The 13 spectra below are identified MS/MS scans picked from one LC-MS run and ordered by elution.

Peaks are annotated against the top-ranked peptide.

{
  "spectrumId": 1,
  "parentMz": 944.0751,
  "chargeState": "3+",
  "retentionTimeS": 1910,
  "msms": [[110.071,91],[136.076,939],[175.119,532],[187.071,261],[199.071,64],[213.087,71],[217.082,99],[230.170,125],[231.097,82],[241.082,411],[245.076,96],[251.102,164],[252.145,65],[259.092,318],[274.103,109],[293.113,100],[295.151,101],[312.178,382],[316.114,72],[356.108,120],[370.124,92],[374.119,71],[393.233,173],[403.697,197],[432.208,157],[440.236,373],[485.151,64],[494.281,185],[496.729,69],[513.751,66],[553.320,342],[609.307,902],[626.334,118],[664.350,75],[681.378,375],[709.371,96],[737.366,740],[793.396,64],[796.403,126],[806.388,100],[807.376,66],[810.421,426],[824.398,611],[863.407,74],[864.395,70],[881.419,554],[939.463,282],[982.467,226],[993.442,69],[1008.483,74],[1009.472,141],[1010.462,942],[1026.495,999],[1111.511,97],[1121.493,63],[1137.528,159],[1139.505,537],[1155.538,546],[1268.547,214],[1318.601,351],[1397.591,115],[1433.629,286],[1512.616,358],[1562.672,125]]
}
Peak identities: 175.12 -> y1, 312.18 -> y2, 440.24 -> y3, 553.32 -> y4, 681.38 -> y5, 810.42 -> y6, 939.46 -> y7, 1026.50 -> y8, 513.75 -> y8++, 1155.54 -> y9, 1318.60 -> y10, 1433.63 -> y11, 1562.67 -> y12, 393.23 -> b1, 494.28 -> b2, 609.31 -> b3, 737.37 -> b4, 824.40 -> b5, 881.42 -> b6, 1010.46 -> b7, 1139.51 -> b8, 1268.55 -> b9, 1397.59 -> b10, 1512.62 -> b11, 295.15 -> y2-NH3, 664.35 -> y5-NH3, 793.40 -> y6-NH3, 1008.48 -> y8-H2O, 1009.47 -> y8-NH3, 1137.53 -> y9-H2O, 806.39 -> b5-H2O, 807.38 -> b5-NH3, 863.41 -> b6-H2O, 864.40 -> b6-NH3, 993.44 -> b7-NH3, 1121.49 -> b8-H2O, 709.37 -> a4, 796.40 -> a5, 982.47 -> a7, 1111.51 -> a8, 187.07 -> int GE, 199.07 -> int TD-H2O, 217.08 -> int TD, 231.10 -> int EE-CO, 241.08 -> int EE-H2O, 245.08 -> int ED, 259.09 -> int EE, 274.10 -> int SGE, 293.11 -> int YE, 316.11 -> int GEE, 356.11 -> int EED-H2O, 374.12 -> int EED, 110.07 -> imm H, 136.08 -> imm Y, 230.17 -> intact tag
Candidate peptides:
  [+229.1629]-YTDQSGEEEEDYESEEQLQHR: 99%
Mods: a TMT 6/10/11-plex tag on the N-terminus | Calculated mass: 2829.2052 Da | Error: -0.6 ppm | Matched intensity: 94%

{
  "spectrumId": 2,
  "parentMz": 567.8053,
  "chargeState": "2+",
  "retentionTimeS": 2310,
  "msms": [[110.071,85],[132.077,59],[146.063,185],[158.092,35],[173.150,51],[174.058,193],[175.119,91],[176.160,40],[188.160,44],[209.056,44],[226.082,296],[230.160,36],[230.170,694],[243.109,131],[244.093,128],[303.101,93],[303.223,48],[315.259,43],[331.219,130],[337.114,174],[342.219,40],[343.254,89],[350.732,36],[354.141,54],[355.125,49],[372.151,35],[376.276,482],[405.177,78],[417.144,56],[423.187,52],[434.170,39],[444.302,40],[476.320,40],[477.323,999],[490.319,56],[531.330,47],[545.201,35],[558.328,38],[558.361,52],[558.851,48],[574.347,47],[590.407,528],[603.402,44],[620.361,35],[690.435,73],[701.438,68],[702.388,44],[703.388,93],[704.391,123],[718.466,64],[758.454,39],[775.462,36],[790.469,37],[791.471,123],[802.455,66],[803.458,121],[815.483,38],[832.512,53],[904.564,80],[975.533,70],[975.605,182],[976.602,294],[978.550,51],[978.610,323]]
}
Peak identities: 376.28 -> y1, 477.32 -> y2, 590.41 -> y3, 718.47 -> y4, 832.51 -> y5, 174.06 -> b1, 303.10 -> b2, 417.14 -> b3, 545.20 -> b4, 701.44 -> y4-NH3, 350.73 -> y4-H2O++, 815.48 -> y5-NH3, 146.06 -> a1, 354.14 -> int ENQ-H2O, 372.15 -> int ENQ, 230.17 -> intact tag
Candidate peptides:
  [+42.0106]-MENQLTK[+229.1629]: 99%
Mods: acetylation on the N-terminus and a TMT 6/10/11-plex tag on K7 | Calculated mass: 1133.5954 Da | Error: +0.6 ppm | Matched intensity: 48%

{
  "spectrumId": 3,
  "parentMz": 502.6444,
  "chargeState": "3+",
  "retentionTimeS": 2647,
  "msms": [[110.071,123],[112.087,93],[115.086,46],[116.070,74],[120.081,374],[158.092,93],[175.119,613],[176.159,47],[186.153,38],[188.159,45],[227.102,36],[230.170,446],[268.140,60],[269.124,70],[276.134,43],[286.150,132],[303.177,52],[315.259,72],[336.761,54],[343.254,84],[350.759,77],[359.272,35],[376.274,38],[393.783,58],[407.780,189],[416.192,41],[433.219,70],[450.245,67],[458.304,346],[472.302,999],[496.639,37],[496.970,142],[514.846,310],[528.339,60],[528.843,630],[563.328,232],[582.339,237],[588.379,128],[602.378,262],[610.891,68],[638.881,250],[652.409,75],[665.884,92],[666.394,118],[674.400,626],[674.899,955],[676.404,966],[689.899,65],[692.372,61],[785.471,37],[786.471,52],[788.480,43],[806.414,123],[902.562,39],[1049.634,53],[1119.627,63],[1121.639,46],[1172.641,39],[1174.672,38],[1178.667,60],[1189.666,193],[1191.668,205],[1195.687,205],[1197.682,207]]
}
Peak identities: 175.12 -> y1, 303.18 -> y2, 450.25 -> y3, 563.33 -> y4, 692.37 -> y5, 806.41 -> y6, 582.34 -> y7++, 343.25 -> b1, 350.76 -> b2++, 407.78 -> b3++, 472.30 -> b4++, 528.84 -> b5++, 602.38 -> b6++, 158.09 -> y1-NH3, 286.15 -> y2-NH3, 433.22 -> y3-NH3, 315.26 -> a1, 496.64 -> prec-H2O+++, 496.97 -> prec-NH3+++, 276.13 -> int FQ, 112.09 -> imm R-NH3, 120.08 -> imm F, 230.17 -> intact tag
Candidate peptides:
  [+229.1629]-LK[+229.1629]NELFQR: 99%
Mods: a TMT 6/10/11-plex tag on the N-terminus and a TMT 6/10/11-plex tag on K2 | Calculated mass: 1504.9131 Da | Error: -1.2 ppm | Matched intensity: 46%

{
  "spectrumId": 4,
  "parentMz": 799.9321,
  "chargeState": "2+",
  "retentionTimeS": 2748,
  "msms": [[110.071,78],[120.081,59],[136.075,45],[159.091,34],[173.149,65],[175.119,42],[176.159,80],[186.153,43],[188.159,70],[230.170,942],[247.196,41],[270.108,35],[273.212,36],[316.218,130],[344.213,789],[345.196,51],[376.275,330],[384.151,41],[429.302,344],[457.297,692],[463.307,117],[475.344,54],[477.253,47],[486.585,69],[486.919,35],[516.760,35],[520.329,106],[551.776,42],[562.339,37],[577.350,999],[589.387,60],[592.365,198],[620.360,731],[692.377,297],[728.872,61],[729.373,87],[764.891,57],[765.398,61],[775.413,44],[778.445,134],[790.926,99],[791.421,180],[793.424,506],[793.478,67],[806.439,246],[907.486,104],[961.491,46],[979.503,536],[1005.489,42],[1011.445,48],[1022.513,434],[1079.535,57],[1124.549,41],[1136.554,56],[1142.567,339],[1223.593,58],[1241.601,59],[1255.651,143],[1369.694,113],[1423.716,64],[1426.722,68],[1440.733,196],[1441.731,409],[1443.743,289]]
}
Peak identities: 376.28 -> y1, 463.31 -> y2, 520.33 -> y3, 577.35 -> y4, 692.38 -> y5, 793.42 -> y6, 979.50 -> y7, 1142.57 -> y8, 1255.65 -> y9, 344.21 -> b1, 457.30 -> b2, 620.36 -> b3, 806.44 -> b4, 907.49 -> b5, 1022.51 -> b6, 1079.54 -> b7, 1136.55 -> b8, 1223.59 -> b9, 775.41 -> y6-H2O, 961.49 -> y7-H2O, 1124.55 -> y8-H2O, 1005.49 -> b6-NH3, 316.22 -> a1, 429.30 -> a2, 592.37 -> a3, 778.45 -> a4, 790.93 -> prec-H2O++, 791.42 -> prec-NH3++, 136.08 -> imm Y, 159.09 -> imm W, 230.17 -> intact tag
Candidate peptides:
  [+229.1629]-NLYWTDGGSK[+229.1629]: 99%
Mods: a TMT 6/10/11-plex tag on the N-terminus and a TMT 6/10/11-plex tag on K10 | Calculated mass: 1597.8506 Da | Error: -0.6 ppm | Matched intensity: 77%

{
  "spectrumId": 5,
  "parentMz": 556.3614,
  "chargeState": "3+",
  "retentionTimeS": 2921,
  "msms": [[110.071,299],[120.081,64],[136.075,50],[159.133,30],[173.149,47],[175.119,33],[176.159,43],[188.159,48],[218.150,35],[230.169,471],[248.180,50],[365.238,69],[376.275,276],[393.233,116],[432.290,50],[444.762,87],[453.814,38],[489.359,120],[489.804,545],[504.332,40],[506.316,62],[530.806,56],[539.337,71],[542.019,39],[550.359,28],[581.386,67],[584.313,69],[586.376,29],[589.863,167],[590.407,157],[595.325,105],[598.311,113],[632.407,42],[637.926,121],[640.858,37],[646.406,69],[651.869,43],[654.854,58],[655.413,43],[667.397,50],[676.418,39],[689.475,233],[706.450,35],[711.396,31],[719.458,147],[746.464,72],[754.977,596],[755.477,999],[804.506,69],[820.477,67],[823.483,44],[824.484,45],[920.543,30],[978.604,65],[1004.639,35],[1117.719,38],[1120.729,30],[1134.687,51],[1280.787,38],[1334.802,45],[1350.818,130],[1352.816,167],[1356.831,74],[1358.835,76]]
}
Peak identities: 376.28 -> y1, 489.36 -> y2, 590.41 -> y3, 689.48 -> y4, 804.51 -> y5, 581.39 -> y6++, 637.93 -> y7++, 393.23 -> b1, 506.32 -> b2, 432.29 -> b3++, 978.60 -> b4, 489.80 -> b4++, 539.34 -> b5++, 589.86 -> b6++, 646.41 -> b7++, 365.24 -> a1, 550.36 -> prec-H2O+++, 586.38 -> int LK[+229.1629]D, 136.08 -> imm Y, 230.17 -> intact tag
Candidate peptides:
  [+229.1629]-YLK[+229.1629]DVTLK[+229.1629]: 99%
Mods: a TMT 6/10/11-plex tag on the N-terminus, a TMT 6/10/11-plex tag on K3 and a TMT 6/10/11-plex tag on K8 | Calculated mass: 1666.0638 Da | Error: -0.8 ppm | Matched intensity: 40%

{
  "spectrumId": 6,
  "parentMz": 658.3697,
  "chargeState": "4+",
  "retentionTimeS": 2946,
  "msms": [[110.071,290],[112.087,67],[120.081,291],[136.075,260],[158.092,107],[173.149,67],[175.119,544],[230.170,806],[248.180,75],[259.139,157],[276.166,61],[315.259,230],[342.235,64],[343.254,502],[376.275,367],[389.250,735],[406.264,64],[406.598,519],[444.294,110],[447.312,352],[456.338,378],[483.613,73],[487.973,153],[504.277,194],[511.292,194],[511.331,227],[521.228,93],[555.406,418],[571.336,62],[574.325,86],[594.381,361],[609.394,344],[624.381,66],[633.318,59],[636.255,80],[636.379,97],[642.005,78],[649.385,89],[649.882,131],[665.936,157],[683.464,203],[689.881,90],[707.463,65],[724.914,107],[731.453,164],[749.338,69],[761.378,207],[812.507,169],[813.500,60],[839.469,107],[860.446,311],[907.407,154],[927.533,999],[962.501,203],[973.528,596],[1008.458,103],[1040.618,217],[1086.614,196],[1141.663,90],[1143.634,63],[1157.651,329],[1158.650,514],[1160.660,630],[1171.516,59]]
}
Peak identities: 376.28 -> y1, 447.31 -> y2, 594.38 -> y3, 707.46 -> y4, 343.25 -> b1, 511.33 -> b5++, 624.38 -> b7++, 724.91 -> b9++, 483.61 -> b9+++, 839.47 -> b12++, 962.50 -> b14++, 642.01 -> b14+++, 315.26 -> a1, 110.07 -> imm H, 120.08 -> imm F, 230.17 -> intact tag
Candidate peptides:
  [+229.1629]-LSPK[+229.1629]HPESNTAGMDIFAK[+229.1629]: 99%
Mods: a TMT 6/10/11-plex tag on the N-terminus, a TMT 6/10/11-plex tag on K4 and a TMT 6/10/11-plex tag on K18 | Calculated mass: 2629.4506 Da | Error: -0.4 ppm | Matched intensity: 28%
Further peaks fit a co-eluting peptide: [+229.1629]-LLVQEDLTR, charge 2, m/z 658.39; its peaks: 175.12 -> y1, 276.17 -> y2, 389.25 -> y3, 456.34 -> b2, 504.28 -> y4, 555.41 -> b3, 633.32 -> y5, 683.46 -> b4, 761.38 -> y6, 812.51 -> b5, 860.45 -> y7, 927.53 -> b6, 973.53 -> y8, 1040.62 -> b7, 1141.66 -> b8

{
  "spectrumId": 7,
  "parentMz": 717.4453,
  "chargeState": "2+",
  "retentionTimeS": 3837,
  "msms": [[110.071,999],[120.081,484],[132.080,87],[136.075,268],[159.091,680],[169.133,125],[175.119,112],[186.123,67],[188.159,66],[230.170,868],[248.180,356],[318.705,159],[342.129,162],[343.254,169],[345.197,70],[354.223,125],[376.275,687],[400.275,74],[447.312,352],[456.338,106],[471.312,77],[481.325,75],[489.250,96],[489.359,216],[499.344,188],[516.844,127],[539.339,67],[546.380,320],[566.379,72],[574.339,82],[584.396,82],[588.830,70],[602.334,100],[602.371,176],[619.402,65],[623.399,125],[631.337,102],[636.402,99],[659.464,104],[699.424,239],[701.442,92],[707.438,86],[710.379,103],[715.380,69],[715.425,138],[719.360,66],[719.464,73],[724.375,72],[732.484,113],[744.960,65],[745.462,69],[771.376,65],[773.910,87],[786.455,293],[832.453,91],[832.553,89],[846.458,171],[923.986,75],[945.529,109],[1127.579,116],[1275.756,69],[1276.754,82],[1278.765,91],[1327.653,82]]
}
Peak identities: 376.28 -> y1, 489.36 -> y2, 719.46 -> y4, 832.55 -> y5, 345.20 -> b1, 489.25 -> b3, 602.33 -> b4, 715.43 -> b5, 846.46 -> b6, 945.53 -> b7, 574.34 -> a4, 230.17 -> intact tag
Candidate peptides:
  [+229.1629]-DSGILMVLK[+229.1629]: 99%
Mods: a TMT 6/10/11-plex tag on the N-terminus and a TMT 6/10/11-plex tag on K9 | Calculated mass: 1432.8729 Da | Error: +2.2 ppm | Matched intensity: 25%

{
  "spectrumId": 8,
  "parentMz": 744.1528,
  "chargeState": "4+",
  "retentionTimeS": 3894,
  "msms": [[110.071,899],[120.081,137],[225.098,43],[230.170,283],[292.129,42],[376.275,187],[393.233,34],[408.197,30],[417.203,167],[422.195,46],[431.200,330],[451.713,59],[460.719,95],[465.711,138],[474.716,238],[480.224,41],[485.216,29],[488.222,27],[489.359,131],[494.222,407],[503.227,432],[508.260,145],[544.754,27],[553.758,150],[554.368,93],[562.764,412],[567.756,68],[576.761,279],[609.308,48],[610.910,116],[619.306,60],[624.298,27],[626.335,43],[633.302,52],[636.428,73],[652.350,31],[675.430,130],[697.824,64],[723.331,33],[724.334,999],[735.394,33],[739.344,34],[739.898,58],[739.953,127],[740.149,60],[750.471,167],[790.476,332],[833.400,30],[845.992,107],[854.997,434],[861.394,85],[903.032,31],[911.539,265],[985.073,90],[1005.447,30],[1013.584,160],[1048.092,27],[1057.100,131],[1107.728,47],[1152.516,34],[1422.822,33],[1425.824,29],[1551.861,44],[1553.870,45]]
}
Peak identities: 376.28 -> y1, 489.36 -> y2, 636.43 -> y3, 750.47 -> y4, 1107.73 -> y5, 554.37 -> y5++, 610.91 -> y6++, 675.43 -> y7++, 739.95 -> y8++, 790.48 -> y9++, 855.00 -> y10++, 911.54 -> y11++, 985.07 -> y12++, 1013.58 -> y13++, 1057.10 -> y14++, 393.23 -> b1, 508.26 -> b2, 609.31 -> b3, 724.33 -> b4, 861.39 -> b5, 431.20 -> b5++, 474.72 -> b6++, 1005.45 -> b7, 503.23 -> b7++, 1152.52 -> b8, 576.76 -> b8++, 633.30 -> b9++, 697.82 -> b10++, 845.99 -> y10-H2O++, 903.03 -> y11-NH3++, 1048.09 -> y14-H2O++, 422.20 -> b5-H2O++, 465.71 -> b6-H2O++, 494.22 -> b7-H2O++, 567.76 -> b8-H2O++, 624.30 -> b9-H2O++, 739.34 -> b11-H2O++, 833.40 -> a5, 739.90 -> prec-NH3++++, 225.10 -> int HS, 292.13 -> int SGF, 110.07 -> imm H, 120.08 -> imm F, 230.17 -> intact tag, 740.15 -> prec-NH3++++ iso1
Candidate peptides:
  [+229.1629]-YDTDHSGFIETEELK[+229.1629]NFLK[+229.1629]: 99%
Mods: a TMT 6/10/11-plex tag on the N-terminus, a TMT 6/10/11-plex tag on K15 and a TMT 6/10/11-plex tag on K19 | Calculated mass: 2972.5740 Da | Error: +2.7 ppm | Matched intensity: 85%

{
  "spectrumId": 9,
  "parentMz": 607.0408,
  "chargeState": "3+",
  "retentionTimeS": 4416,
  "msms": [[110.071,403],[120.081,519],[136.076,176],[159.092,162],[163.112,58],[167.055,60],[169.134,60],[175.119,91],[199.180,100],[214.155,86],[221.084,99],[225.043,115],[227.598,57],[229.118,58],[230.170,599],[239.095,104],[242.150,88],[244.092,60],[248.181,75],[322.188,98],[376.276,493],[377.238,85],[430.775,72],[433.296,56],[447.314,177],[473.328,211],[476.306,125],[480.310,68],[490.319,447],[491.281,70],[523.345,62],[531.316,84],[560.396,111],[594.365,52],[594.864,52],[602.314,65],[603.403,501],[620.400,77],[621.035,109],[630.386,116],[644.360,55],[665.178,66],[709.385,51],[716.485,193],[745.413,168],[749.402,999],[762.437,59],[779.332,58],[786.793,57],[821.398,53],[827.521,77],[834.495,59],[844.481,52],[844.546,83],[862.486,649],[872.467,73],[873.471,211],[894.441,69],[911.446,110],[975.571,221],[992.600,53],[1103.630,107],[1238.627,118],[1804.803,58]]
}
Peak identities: 376.28 -> y1, 490.32 -> y2, 603.40 -> y3, 716.49 -> y4, 844.55 -> y5, 377.24 -> b1, 476.31 -> b2, 749.40 -> b5, 862.49 -> b6, 975.57 -> b7, 1103.63 -> b8, 827.52 -> y5-NH3, 844.48 -> b6-H2O, 834.50 -> a6, 214.16 -> int IQ-CO, 229.12 -> int DI, 242.15 -> int IQ, 120.08 -> imm F, 230.17 -> intact tag
Candidate peptides:
  [+229.1629]-FVTGDIIQIINK[+229.1629]: 99%
Mods: a TMT 6/10/11-plex tag on the N-terminus and a TMT 6/10/11-plex tag on K12 | Calculated mass: 1818.1021 Da | Error: -0.8 ppm | Matched intensity: 56%

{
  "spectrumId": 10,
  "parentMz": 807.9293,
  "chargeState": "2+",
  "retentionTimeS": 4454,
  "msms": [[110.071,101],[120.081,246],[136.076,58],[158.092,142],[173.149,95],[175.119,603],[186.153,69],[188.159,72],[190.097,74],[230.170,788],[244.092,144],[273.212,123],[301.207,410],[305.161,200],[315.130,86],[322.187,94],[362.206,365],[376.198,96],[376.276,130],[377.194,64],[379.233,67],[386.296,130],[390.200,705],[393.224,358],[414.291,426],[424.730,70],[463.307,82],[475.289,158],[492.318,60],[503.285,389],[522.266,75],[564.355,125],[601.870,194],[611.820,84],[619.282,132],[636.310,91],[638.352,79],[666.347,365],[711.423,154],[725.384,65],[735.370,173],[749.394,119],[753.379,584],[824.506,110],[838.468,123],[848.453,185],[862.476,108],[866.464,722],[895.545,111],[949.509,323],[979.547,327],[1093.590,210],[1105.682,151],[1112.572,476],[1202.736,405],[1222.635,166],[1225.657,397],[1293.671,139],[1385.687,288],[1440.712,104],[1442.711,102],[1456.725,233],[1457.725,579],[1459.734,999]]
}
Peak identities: 175.12 -> y1, 322.19 -> y2, 393.22 -> y3, 522.27 -> y4, 636.31 -> y5, 749.39 -> y6, 862.48 -> y7, 949.51 -> y8, 1112.57 -> y9, 1225.66 -> y10, 390.20 -> b1, 503.29 -> b2, 666.35 -> b3, 753.38 -> b4, 866.46 -> b5, 979.55 -> b6, 1093.59 -> b7, 1222.64 -> b8, 1293.67 -> b9, 158.09 -> y1-NH3, 305.16 -> y2-NH3, 376.20 -> y3-NH3, 619.28 -> y5-NH3, 735.37 -> b4-H2O, 848.45 -> b5-H2O, 362.21 -> a1, 475.29 -> a2, 638.35 -> a3, 725.38 -> a4, 838.47 -> a5, 244.09 -> int NE, 315.13 -> int NEA, 120.08 -> imm F, 136.08 -> imm Y, 230.17 -> intact tag
Candidate peptides:
  [+229.1629]-C[+57.0215]LYSLINEAFR: 99%
Mods: a TMT 6/10/11-plex tag on the N-terminus and carbamidomethylation on C1 | Calculated mass: 1613.8439 Da | Error: +0.1 ppm | Matched intensity: 62%

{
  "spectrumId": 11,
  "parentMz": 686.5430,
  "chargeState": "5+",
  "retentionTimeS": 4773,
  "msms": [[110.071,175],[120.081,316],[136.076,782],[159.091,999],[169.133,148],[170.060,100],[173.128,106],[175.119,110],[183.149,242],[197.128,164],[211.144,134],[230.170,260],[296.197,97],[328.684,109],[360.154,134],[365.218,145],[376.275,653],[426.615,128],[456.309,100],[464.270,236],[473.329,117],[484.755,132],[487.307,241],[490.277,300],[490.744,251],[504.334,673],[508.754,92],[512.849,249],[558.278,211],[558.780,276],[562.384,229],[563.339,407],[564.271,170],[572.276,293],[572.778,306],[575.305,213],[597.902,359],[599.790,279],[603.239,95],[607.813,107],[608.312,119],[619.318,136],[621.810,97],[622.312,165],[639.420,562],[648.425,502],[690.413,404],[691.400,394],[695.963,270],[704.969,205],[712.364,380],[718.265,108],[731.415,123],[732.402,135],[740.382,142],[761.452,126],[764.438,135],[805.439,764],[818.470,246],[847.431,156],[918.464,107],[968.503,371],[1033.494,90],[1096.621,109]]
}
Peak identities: 376.28 -> y1, 504.33 -> y2, 690.41 -> y3, 761.45 -> y4, 818.47 -> y5, 464.27 -> b2, 563.34 -> b3, 691.40 -> b4, 805.44 -> b5, 968.50 -> b6, 487.31 -> y2-NH3, 169.13 -> int PV-CO, 197.13 -> int PV, 296.20 -> int PVV, 360.15 -> int DPF, 603.24 -> int PFDQD, 718.27 -> int PFDQDD, 120.08 -> imm F, 136.08 -> imm Y, 159.09 -> imm W, 230.17 -> intact tag
Candidate peptides:
  [+229.1629]-SFVQNYPVVSIEDPFDQDDWGAWQK[+229.1629]: 90%
Mods: a TMT 6/10/11-plex tag on the N-terminus and a TMT 6/10/11-plex tag on K25 | Calculated mass: 3427.6767 Da | Error: +0.6 ppm | Matched intensity: 48%

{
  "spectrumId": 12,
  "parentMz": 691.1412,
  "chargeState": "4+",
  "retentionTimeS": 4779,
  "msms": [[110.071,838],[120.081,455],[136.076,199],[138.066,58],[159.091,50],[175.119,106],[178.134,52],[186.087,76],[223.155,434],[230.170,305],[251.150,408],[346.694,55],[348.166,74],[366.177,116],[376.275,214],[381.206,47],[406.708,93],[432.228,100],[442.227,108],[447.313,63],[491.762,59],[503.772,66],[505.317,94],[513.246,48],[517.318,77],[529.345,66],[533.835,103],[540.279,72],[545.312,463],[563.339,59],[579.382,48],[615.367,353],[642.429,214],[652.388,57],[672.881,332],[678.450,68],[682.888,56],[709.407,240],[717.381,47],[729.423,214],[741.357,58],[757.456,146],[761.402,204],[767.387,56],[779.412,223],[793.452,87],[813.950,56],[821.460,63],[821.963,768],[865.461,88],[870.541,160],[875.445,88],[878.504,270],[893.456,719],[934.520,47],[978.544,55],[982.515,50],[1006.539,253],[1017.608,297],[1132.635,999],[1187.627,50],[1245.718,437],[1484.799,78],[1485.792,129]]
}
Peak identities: 376.28 -> y1, 505.32 -> y2, 652.39 -> y3, 709.41 -> y4, 533.84 -> y5++, 615.37 -> y6++, 672.88 -> y7++, 729.42 -> y8++, 793.45 -> y9++, 821.96 -> y10++, 878.50 -> y11++, 432.23 -> b2, 545.31 -> b3, 779.41 -> b5, 893.46 -> b6, 1006.54 -> b7, 346.69 -> y4-NH3++, 761.40 -> b5-H2O, 875.45 -> b6-H2O, 517.32 -> a3, 865.46 -> a6, 978.54 -> a7, 186.09 -> int GQ, 120.08 -> imm F, 136.08 -> imm Y, 230.17 -> intact tag
Candidate peptides:
  [+229.1629]-DSIFSNLIGQLDYK[+229.1629]GFEK[+229.1629]: 99%
Mods: a TMT 6/10/11-plex tag on the N-terminus, a TMT 6/10/11-plex tag on K14 and a TMT 6/10/11-plex tag on K18 | Calculated mass: 2760.5307 Da | Error: +1.8 ppm | Matched intensity: 51%

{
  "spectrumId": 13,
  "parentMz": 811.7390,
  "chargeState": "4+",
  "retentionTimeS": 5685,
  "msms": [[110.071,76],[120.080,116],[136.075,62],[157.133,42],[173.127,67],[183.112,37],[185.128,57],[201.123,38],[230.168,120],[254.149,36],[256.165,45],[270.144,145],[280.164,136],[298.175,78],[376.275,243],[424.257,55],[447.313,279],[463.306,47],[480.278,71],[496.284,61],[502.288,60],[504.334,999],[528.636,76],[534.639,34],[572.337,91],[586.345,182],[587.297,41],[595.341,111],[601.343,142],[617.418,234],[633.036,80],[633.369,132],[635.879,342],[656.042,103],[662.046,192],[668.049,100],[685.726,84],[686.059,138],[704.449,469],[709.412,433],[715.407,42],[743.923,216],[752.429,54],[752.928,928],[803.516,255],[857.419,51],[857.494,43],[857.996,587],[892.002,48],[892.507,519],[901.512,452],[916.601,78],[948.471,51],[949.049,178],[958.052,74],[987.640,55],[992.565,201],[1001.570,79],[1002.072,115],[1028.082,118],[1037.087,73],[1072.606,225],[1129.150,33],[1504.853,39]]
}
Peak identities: 376.28 -> y1, 447.31 -> y2, 504.33 -> y3, 617.42 -> y4, 704.45 -> y5, 803.52 -> y6, 916.60 -> y7, 987.64 -> y8, 587.30 -> b3, 586.35 -> b6++, 635.88 -> b7++, 709.41 -> b8++, 1504.85 -> b9, 752.93 -> b9++, 858.00 -> b11++, 901.51 -> b12++, 958.05 -> b13++, 1001.57 -> b14++, 1037.09 -> b15++, 1072.61 -> b16++, 1129.15 -> b17++, 743.92 -> b9-H2O++, 892.51 -> b12-H2O++, 949.05 -> b13-H2O++, 992.57 -> b14-H2O++, 1028.08 -> b15-H2O++, 157.13 -> int AL-CO, 173.13 -> int LS-CO, 183.11 -> int LS-H2O, 185.13 -> int AL, 201.12 -> int LS, 256.17 -> int AAL, 280.16 -> int SPL-H2O, 298.18 -> int SPL, 120.08 -> imm F, 230.17 -> intact tag, 1002.07 -> b14++ iso1
Candidate peptides:
  [+229.1629]-NQDK[+229.1629]NIVFSPLSISAALALVSLGAK[+229.1629]: 99%
Mods: a TMT 6/10/11-plex tag on the N-terminus, a TMT 6/10/11-plex tag on K4 and a TMT 6/10/11-plex tag on K25 | Calculated mass: 3242.9211 Da | Error: +1.8 ppm | Matched intensity: 79%

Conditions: Organism of origin: Mus musculus. Sample conditions: strain: C57BL/6N; sex: male and female mixed in TMT set. enzyme=trypsin. Fragmentation by HCD; spectra measured on Orbitrap Exploris 240.